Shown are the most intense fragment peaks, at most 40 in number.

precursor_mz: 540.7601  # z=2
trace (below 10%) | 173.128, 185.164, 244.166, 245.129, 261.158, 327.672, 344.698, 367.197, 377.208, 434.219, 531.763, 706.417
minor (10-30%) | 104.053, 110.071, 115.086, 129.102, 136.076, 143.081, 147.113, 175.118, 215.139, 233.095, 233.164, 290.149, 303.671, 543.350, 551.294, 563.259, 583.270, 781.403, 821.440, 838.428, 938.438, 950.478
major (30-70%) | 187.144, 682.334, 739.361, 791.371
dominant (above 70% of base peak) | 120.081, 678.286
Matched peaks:
* 175.118 = y1+
* 434.219 = y3+
* 563.259 = y4+
* 678.286 = y5+
* 791.371 = y6+
* 938.438 = y7+
* 143.081 = b2+
* 290.149 = b3+
* 115.086 = a2+
* 233.164 = FL-CO internal
* 261.158 = FL internal
* 104.053 = immonium M
* 120.081 = immonium F
Suggested sequence: AAFLDEMQR, probability 99%
Mods: none | Formula: C46H73N13O15S | Calculated monoisotopic mass: 1079.5070 Da | Bonds covered: 6 of 8 | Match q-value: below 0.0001 | Measured neutral mass: 1079.506 Da | Stretches of unproven order: M7-Q8
Further peaks fit a co-eluting peptide: SLVHNMVVGVSEGYK/3 at m/z 540.28, with y1+ 147.113, y3+ 367.197, b5+ 551.294, y5+ 583.270, b6+ 682.334, y7+ 739.361, b7+ 781.403, y8+ 838.428

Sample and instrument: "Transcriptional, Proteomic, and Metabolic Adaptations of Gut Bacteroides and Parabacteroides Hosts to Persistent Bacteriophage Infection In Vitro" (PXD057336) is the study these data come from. The study asks how gut Bacteroides and Parabacteroides hosts adapt to persistent phage infection (crAss-like and other phages), allowing phage and host to coexist. Four phage-host pairs were serially co-cultured with phage, or without phage as controls, for 5 days in FAB medium, with 4 biological replicates each. Cell pellets and culture supernatants were collected at mid-log phase on day 5 for proteomics. enzyme=trypsin. Measured on Orbitrap Exploris 480 (HCD).